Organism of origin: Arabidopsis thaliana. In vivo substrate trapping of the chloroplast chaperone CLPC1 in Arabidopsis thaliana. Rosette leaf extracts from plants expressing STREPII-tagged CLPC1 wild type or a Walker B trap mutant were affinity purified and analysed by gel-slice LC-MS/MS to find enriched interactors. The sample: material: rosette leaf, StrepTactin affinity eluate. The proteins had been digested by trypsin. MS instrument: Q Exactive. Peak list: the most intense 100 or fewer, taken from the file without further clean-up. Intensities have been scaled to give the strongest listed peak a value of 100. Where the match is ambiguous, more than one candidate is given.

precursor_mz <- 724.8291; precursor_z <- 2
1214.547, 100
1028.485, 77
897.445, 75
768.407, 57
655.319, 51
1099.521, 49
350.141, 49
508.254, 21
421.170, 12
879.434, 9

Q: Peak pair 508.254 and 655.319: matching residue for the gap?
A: Gap 147.065: phenylalanine (F), residue mass 147.068.

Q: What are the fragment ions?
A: 508.254 y4 | 655.319 y5 | 768.407 y6 | 897.445 y7 | 1028.485 y8 | 1099.521 y9 | 1214.547 y10 | 421.170 b4 | 879.434 y7-H2O

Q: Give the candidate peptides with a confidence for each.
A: SFDAMEIFFEGR
Posterior probability: 99%

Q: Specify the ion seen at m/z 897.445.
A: The peak at m/z 897.445 is the ion y7, which here means the last 7 residues (EIFFEGR), charge 1+.

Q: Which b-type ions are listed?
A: b4.

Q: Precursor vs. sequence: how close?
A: The m/z calculates to 724.8294, so the error is -0.4 ppm.

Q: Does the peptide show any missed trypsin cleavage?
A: Zero missed sites.